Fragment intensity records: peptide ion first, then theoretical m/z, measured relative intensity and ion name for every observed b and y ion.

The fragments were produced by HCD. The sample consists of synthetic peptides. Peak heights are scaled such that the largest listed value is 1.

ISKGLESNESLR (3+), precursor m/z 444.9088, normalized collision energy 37
375.235		1.00 [y3+]
175.119		0.84 [y1+]
1004.501		0.79 [y9+]
504.278		0.73 [y4+]
705.353		0.52 [y6+]
288.203		0.37 [y2+]
618.321		0.34 [y5+]
834.395		0.27 [y7+]
386.240		0.16 [b4+]
201.123		0.16 [b2+]
947.479		0.13 [y8+]
566.801		0.06 [y10++]
358.203		0.06 [b7++]
499.324		0.05 [b5+]
628.366		0.04 [b6+]
829.441		0.02 [b8+]

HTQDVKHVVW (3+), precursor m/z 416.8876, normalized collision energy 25
522.783		1.00 [b9++]
473.249		0.74 [b8++]
205.097		0.57 [y1+]
482.199		0.19 [b4+]
423.714		0.18 [b7++]
384.232		0.16 [y6++]
304.166		0.09 [y2+]
239.114		0.09 [b2+]
581.268		0.05 [b5+]
709.363		0.04 [b6+]
668.388		0.03 [y5+]
556.298		0.01 [y9++]
367.172		0.01 [b3+]
540.293		0.01 [y4+]
945.490		0.01 [b8+]
505.775		0.01 [y8++]
241.603		0.01 [b4++]
334.698		0.01 [y5++]

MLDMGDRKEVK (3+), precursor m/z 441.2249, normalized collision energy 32
539.271		1.00 [y9++]
595.814		0.87 [y10++]
481.758		0.74 [y8++]
147.113		0.58 [y1+]
246.181		0.48 [y2+]
831.468		0.22 [y7+]
659.420		0.10 [y5+]
245.132		0.10 [b2+]
416.238		0.10 [y7++]
962.509		0.10 [y8+]
360.159		0.06 [b3+]
330.214		0.06 [y5++]
1077.536		0.06 [y9+]
503.319		0.05 [y4+]
774.447		0.03 [y6+]
375.224		0.02 [y3+]
947.444		0.01 [b8+]

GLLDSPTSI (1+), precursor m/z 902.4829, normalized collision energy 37
171.113		1.00 [b2+]
417.234		0.74 [y4+]
219.134		0.45 [y2+]
320.182		0.25 [y3+]
399.224		0.23 [b4+]
284.197		0.13 [b3+]
486.256		0.10 [b5+]
504.266		0.10 [y5+]
132.102		0.10 [y1+]